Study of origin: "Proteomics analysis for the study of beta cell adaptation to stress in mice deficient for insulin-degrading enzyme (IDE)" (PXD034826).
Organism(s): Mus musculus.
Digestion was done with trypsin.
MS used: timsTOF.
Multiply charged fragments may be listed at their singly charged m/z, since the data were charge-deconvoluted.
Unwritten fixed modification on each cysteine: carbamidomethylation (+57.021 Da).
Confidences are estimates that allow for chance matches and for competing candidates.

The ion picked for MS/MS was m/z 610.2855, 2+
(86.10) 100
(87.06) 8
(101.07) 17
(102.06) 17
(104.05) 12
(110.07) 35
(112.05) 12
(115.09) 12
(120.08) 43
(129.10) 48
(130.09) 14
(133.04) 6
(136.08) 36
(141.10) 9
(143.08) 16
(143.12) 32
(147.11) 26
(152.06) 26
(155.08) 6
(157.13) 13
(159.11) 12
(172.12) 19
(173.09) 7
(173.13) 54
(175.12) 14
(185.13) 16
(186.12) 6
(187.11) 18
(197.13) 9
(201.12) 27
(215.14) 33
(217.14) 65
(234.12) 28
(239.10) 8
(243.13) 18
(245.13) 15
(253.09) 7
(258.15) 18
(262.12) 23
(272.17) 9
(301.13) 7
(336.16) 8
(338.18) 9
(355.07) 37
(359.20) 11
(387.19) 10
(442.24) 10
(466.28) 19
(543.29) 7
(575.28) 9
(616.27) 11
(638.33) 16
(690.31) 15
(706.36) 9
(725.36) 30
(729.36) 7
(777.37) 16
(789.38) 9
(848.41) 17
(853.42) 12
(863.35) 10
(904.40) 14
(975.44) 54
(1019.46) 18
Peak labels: L/I immonium 86.10; M immonium 104.05; y1 175.12; a2 217.14; b2 245.13; y3 359.20; y5 575.28; y6 690.31; y7 789.38; y8 904.40; y9 975.44
Proposed peptide: MIADVDTDSPR [99%]
Modified residues: none | Mass error: +1.1 ppm | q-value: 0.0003 | From protein: Apoptosis regulator BAX (Bax, Q07813) | Observed mass: 1218.556 Da